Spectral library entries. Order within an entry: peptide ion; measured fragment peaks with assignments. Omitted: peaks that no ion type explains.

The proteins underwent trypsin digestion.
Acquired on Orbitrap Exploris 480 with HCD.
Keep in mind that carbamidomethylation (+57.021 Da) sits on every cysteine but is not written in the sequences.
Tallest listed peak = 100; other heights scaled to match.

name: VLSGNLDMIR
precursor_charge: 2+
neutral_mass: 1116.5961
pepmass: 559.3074
masses: [145.061,158.092,173.129,175.119,183.113,185.165,200.139,201.123,213.160,228.134,229.119,259.103,288.202,300.193,419.244,444.224,444.717,500.766,534.270,550.298,647.354,761.397,801.395,818.418,887.439,888.423,905.451,1000.524,1018.534]
heights: [2,1,4,15,9,57,80,8,19,31,1,3,2,1,10,1,2,2,9,2,7,5,1,17,2,2,100,2,9]
ann: ["internal SG","y1-NH3","internal LS-CO","y1","internal LS-H2O","a2","internal NL-CO","internal LS","b2","internal NL","internal LD","internal SGN","y2","b3","y3","y8-H2O++","y8-NH3++","y9-H2O++","y4","p-H2O++","y5","y6","y7-NH3","y7","y8-H2O","y8-NH3","y8","y9-H2O","y9"]
Confidence: 99%

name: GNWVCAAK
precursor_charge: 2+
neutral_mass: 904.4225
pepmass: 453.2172
masses: [129.102,130.086,133.043,144.077,147.113,155.045,159.092,172.072,200.139,204.080,218.150,232.075,258.160,260.106,286.155,289.187,303.112,330.156,331.143,340.141,341.124,358.151,359.173,367.687,402.180,416.194,431.206,432.189,440.193,444.705,446.185,449.218,517.223,548.286,717.339,734.365]
heights: [15,10,2,5,21,26,81,32,3,3,19,8,9,4,5,17,15,2,7,3,19,9,28,5,5,2,2,4,2,7,5,100,2,75,2,54]
ann: ["y1-H2O","y1-NH3","C(cam) immonium","a2","y1","b2-NH3","W immonium","b2","y2-H2O","internal CA-CO","y2","internal CA","internal WV-CO","internal VC","internal WV","y3","internal CAA","a3","internal VCA","b3-H2O","b3-NH3","b3","y6-NH3++","y6++","internal VCAA","y7-NH3++","y4-H2O","y4-NH3","b4-NH3","p-NH3++","internal WVC","y4","internal WVCA","y5","y6-NH3","y6"]
Confidence: 99%

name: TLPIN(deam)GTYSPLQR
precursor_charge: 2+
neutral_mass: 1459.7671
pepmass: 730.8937
masses: [101.071,136.076,159.076,175.119,183.149,187.144,211.144,215.139,312.191,326.171,383.193,496.287,513.315,575.297,600.346,614.820,623.825,763.409,846.439,864.458,903.460,921.479,1018.495,1036.505,1149.591,1246.642]
heights: [3,4,15,8,76,34,30,14,5,9,3,2,8,8,10,9,63,9,15,7,21,19,6,100,14,20]
ann: ["Q immonium","Y immonium","internal GT","y1","internal LP-CO","a2","internal LP","b2","b3","internal PIN(deam)","internal PIN(deam)G","y4-NH3","y4","y10++","y5","y11-H2O++","y11++","y6","y7-H2O","y7","y8-H2O","y8","y9-H2O","y9","y10","y11"]
Confidence: 99%